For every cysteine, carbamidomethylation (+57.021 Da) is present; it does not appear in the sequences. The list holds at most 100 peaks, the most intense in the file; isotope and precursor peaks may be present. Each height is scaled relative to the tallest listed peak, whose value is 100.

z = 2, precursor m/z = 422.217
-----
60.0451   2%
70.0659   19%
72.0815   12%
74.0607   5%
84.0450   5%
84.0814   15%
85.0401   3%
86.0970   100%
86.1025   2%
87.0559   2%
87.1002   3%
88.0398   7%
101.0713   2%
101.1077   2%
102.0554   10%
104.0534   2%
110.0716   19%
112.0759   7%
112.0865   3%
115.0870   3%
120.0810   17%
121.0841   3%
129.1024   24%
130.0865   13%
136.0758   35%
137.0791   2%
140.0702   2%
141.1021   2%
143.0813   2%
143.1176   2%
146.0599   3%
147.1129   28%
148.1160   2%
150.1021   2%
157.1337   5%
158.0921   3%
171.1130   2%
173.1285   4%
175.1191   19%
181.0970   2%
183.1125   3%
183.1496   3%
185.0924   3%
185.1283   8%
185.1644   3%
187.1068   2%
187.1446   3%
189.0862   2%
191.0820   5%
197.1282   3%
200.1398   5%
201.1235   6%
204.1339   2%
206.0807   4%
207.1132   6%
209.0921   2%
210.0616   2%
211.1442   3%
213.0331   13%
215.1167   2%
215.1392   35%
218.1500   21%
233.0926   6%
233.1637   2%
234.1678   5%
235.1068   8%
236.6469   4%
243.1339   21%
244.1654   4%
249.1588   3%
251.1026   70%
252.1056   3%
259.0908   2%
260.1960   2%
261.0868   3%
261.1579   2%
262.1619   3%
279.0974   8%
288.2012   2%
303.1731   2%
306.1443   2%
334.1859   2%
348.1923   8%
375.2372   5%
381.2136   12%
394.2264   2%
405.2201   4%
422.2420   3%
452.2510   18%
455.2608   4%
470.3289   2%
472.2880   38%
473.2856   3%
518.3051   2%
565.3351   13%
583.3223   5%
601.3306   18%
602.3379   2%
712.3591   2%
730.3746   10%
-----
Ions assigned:
immonium L/I: 86.0970
a2: 251.1026
immonium Y: 136.0758
y1: 147.1129
y1-H2O: 129.1024
y2: 218.1500
y4: 452.2510
immonium K-NH3: 84.0814
y5: 565.3351
y1-NH3: 130.0865
y3: 381.2136
b2: 279.0974
AY internal: 235.1068
IA internal: 185.1283
YIA internal: 348.1923
a1: 88.0398
y2-NH3: 201.1235
AY-CO internal: 207.1132
IA-CO internal: 157.1337
y2-H2O: 200.1398
a2 M+1: 252.1056
b2-H2O: 261.0868
immonium L/I M+1: 87.1002
immonium Y M+1: 137.0791
y1 M+1: 148.1160
AYA internal: 306.1443
immonium K: 101.1077
Possible sequences: {"DYIAYAK": 0.95}
Calculated monoisotopic mass: 842.4174 Da; Precursor neutral mass: 842.419 Da; Residues the ladder does not order: D1-Y2

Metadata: The study's record names Caenorhabditis elegans and Homo sapiens. The proteins had been digested by trypsin. Instrument = Q Exactive HF; fragmentation = HCD.